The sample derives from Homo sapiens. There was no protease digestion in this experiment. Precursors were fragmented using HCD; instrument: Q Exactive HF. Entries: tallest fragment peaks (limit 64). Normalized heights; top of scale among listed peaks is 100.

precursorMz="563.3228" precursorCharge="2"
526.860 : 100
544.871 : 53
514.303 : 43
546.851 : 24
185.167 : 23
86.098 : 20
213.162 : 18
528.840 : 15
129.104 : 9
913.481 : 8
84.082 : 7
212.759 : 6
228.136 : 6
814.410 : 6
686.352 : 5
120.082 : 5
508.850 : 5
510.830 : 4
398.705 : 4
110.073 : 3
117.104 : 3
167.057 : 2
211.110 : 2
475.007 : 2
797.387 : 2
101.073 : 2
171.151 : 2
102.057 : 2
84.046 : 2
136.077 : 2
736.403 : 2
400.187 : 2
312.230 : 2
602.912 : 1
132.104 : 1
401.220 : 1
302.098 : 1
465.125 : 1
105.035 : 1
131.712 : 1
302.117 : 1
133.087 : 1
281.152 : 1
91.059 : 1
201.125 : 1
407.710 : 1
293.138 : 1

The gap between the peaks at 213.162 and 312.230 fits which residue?
Delta = 99.068; match: valine (V) (residue mass 99.068).

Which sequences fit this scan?
LVVQGDPREL (confident, 99%)

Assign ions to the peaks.
84.046 (imm E-H2O), 86.098 (imm L/I), 101.073 (imm Q), 102.057 (imm E), 132.104 (y1), 185.167 (a2), 213.162 (b2), 312.230 (b3), 398.705 (y7-H2O²⁺), 400.187 (int VQGD), 407.710 (y7²⁺), 514.303 (y4), 686.352 (y6), 797.387 (y7-NH3), 814.410 (y7), 913.481 (y8)

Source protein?
Sortilin-related receptor (SORL1, Q92673), residues 49 to 58.